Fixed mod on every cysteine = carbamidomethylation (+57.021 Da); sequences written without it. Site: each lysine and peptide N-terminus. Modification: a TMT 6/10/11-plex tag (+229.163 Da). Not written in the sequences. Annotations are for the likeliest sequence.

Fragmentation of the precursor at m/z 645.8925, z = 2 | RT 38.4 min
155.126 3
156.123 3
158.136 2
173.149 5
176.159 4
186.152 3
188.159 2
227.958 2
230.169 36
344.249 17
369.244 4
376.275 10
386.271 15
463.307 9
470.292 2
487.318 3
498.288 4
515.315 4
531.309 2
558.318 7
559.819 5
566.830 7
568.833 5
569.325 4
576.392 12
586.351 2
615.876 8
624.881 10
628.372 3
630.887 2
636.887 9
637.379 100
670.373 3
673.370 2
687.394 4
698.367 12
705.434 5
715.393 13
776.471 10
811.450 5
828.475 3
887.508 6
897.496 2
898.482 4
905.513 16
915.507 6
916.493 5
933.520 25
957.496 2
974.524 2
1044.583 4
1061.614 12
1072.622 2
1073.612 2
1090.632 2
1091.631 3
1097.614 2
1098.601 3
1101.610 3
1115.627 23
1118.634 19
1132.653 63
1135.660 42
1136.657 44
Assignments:
  637.379 precursor-NH3++
  230.169 cleaved tag
  905.513 y6
  386.271 b1
  715.393 b4
  576.392 y3
  698.367 b4-NH3
  376.275 y1
  776.471 y5
  463.307 y2
  636.887 precursor-H2O++
  915.507 b6
  887.508 y6-H2O
  811.450 b5-NH3
  705.434 y4
  687.394 a4
  515.315 b2
  498.288 b2-NH3
  898.482 b6-NH3
  569.325 b3-NH3
  828.475 b5
  487.318 a2
  586.351 b3
  897.496 b6-H2O
Best match: REAELSK - 99%
Modified residues: only the fixed ones | Formula: C50[13C]8H101N13[15N]2O17 | Precursor mass error: -0.3 ppm | Share of listed intensity explained: 45% | Bond coverage: 6 of 6 | Stretches of unproven order: none

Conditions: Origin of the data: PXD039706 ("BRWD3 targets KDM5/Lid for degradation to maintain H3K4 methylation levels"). Organism: Drosophila melanogaster. Recorded for this sample: material: embryos; time: 18-24 h after egg laying; extract: anti-HA immunoprecipitation; mixed conditions: BRWD3-HA IP and Oregon-R control IP, 3 replicates each. Peptides were produced with trypsin as the protease. How were the spectra acquired? On Orbitrap Fusion, using HCD.